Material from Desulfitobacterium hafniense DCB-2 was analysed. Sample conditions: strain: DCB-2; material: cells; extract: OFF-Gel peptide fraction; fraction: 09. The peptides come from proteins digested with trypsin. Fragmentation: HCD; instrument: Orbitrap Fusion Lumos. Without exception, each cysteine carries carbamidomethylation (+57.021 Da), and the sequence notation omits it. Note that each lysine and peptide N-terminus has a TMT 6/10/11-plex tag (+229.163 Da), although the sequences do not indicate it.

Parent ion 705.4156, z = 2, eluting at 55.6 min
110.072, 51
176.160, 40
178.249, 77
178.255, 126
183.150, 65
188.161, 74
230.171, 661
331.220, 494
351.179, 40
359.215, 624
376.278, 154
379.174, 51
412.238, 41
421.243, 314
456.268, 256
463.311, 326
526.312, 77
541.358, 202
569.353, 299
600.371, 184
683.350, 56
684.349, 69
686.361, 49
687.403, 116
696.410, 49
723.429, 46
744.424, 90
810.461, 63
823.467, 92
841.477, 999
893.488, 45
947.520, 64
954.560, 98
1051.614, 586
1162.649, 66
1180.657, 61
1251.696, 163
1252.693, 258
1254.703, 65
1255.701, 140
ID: EPLPGSHSK
Confidence in the match: 0.99
Alternative assignments: nothing close
Modified residues: only the fixed ones
Calculated monoisotopic mass: 1408.8080 Da
Mass error: +6.1 ppm
Explained intensity: 81%
Cleavages seen: 8 of 8
Organism: Desulfitobacterium hafniense
Explained peaks: 110.072 = imm(H); 230.171 = intact tag; 331.220 = a1; 359.215 = b1; 376.278 = y1; 379.174 = int(PGSH); 412.238 = y6-H2O++; 421.243 = y6++; 456.268 = b2; 463.311 = y2; 526.312 = y8++; 541.358 = a3; 569.353 = b3; 600.371 = y3; 687.403 = y4; 696.410 = precursor-H2O++; 723.429 = b5; 744.424 = y5; 810.461 = b6; 823.467 = y6-H2O; 841.477 = y6; 947.520 = b7; 954.560 = y7; 1051.614 = y8